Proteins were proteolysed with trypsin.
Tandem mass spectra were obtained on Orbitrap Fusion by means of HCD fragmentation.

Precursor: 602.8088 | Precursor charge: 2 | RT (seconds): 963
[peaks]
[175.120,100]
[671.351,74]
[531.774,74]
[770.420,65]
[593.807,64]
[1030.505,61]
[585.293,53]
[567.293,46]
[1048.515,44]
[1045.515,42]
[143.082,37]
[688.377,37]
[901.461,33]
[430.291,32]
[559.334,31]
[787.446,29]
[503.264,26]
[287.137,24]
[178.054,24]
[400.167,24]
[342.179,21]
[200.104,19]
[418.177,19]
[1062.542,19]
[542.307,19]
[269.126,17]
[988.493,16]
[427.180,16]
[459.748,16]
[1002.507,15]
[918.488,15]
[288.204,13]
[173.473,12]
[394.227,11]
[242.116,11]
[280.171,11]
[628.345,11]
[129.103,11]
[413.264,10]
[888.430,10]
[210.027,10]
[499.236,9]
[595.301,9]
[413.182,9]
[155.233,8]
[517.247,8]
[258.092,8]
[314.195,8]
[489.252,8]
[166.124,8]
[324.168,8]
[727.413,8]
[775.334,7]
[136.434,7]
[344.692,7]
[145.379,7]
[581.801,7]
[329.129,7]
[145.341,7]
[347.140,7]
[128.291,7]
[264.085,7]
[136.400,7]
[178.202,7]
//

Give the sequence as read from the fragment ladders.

With a charge of 2+, the precursor at m/z 602.8088 amounts to 1203.603 Da as a neutral molecule.

Start at 19.018 (water plus a proton) and follow the y series from the C-terminus:
y1 175.120: +156.102 = R
y3 430.291: +255.171 = tentatively R + V, order unknown
y4 559.334: +129.043 = E
y5 688.377: +129.043 = E
y6 787.446: +99.069 = V
y7 918.488: +131.042 = M
y9 1062.542: +144.054 = tentatively G + S, order unknown
Intact peptide (MH+) less the final y ion: 142.07 = a mass that would fit A + A

b ions: N-terminus first, starting mass one proton (1.007):
b2 143.082: +142.075 = a mass that would fit A + A
b3 200.104: +57.022 = G
b4 287.137: +87.033 = S
b5 418.177: +131.040 = M
b6 517.247: +99.070 = V
b8 775.334: +258.087 = a mass that would fit E + E
b10 1030.505: +255.171 = tentatively R + V, order unknown
MH+ minus water minus the last b ion: 156.09 = R

So far the sequence reads (142.075 Da)GSMVEE(255.171 Da)R, with masses in place of the unread parts.

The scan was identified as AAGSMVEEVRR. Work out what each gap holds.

AA weighs 142.074, for the gap of 142.075.
VR weighs 255.170, for the gap of 255.171.
Whole peptide: calculated 1203.603 Da, measured 1203.603.

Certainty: 99%
Ion assignments: y1 at 175.120; y3 at 430.291; y4 at 559.334; y5 at 688.377; y5^2 at 344.692; y6 at 787.446; y6^2 at 394.227; y7 at 918.488; y7^2 at 459.748; y8^2 at 503.264; y9 at 1062.542; y9^2 at 531.774; y10^2 at 567.293; b2 at 143.082; b3 at 200.104; b4 at 287.137; b5 at 418.177; b6 at 517.247; b8 at 775.334; b10 at 1030.505; y2-NH3 at 314.195; y3-NH3 at 413.264; y4-NH3 at 542.307; y5-NH3 at 671.351; y6-NH3 at 770.420; y7-NH3 at 901.461; y8-NH3 at 988.493; y9-NH3 at 1045.515; b4-H2O at 269.126; b5-H2O at 400.167; b6-H2O at 499.236; a6 at 489.252; a10 at 1002.507; precursor-H2O^2 at 593.807; int. AGSM at 347.140